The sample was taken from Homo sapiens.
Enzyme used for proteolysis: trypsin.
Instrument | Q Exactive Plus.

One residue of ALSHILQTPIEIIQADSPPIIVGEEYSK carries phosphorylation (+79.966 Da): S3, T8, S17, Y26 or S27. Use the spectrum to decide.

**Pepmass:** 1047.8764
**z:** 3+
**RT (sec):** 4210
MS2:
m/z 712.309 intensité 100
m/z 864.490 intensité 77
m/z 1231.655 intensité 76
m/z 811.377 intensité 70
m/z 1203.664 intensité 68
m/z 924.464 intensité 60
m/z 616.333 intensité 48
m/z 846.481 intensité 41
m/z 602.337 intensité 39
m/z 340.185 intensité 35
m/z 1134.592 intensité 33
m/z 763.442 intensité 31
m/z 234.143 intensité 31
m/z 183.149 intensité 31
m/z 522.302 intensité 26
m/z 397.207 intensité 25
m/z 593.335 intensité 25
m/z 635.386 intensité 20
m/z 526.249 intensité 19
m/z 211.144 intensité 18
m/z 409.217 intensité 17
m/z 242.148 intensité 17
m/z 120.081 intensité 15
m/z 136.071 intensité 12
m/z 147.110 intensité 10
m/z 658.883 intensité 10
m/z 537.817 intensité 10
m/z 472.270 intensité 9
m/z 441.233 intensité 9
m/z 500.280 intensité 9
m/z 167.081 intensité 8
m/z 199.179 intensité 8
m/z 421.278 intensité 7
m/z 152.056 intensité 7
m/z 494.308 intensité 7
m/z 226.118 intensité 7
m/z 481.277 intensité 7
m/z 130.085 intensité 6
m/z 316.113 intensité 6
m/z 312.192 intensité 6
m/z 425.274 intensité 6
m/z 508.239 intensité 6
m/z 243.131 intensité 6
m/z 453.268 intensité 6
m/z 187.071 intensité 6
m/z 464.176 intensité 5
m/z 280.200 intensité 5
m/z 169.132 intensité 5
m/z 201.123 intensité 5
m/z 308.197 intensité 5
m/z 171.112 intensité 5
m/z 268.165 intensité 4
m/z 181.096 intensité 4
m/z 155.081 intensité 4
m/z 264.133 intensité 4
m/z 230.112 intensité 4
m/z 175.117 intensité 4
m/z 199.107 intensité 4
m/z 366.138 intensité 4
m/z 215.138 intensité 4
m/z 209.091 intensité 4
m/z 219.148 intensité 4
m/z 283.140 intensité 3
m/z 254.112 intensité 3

Localized to S17: ALSHILQTPIEIIQADS(ph)PPIIVGEEYSK. The modification must be on S17, not on T8, to fit b11++ at 602.337, b8+ at 864.490 and b11+ at 1203.664. There is a fit between y6+ at 712.309, y7+ at 811.377 and y11+ at 1231.655 and S17, and none between y6+ at 712.309, y7+ at 811.377 and y11+ at 1231.655 and Y26. It is S17, and not S27, that fits y6+ at 712.309, y7+ at 811.377 and y11+ at 1231.655.

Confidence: firm
Peak labels: 147.110 [y1+] | 234.143 [y2+] | 397.207 [y3+] | 199.107 [y3++] | 526.249 [y4+] | 712.309 [y6+] | 811.377 [y7+] | 924.464 [y8+] | 1134.592 [y10+] | 1231.655 [y11+] | 616.333 [y11++] | 409.217 [b4+] | 522.302 [b5+] | 635.386 [b6+] | 763.442 [b7+] | 864.490 [b8+] | 481.277 [b9++] | 537.817 [b10++] | 1203.664 [b11+] | 602.337 [b11++] | 658.883 [b12++] | 130.085 [y1-NH3+] | 508.239 [y4-H2O+] | 846.481 [b8-H2O+] | 472.270 [b9-H2O++] | 593.335 [b11-H2O++] | 494.308 [a5+] | 183.149 [int. PI-CO] | 187.071 [int. AD] | 201.123 [int. LS] | 211.144 [int. PI] | 215.138 [int. IE-CO] | 230.112 [int. QT] | 242.148 [int. LQ] | 243.131 [int. IE] | 308.197 [int. PPI] | 312.192 [int. TPI] | 316.113 [int. GEE] | 340.185 [int. PIE] | 421.278 [int. PPII] | 441.233 [int. TPIE] | 453.268 [int. PIEI]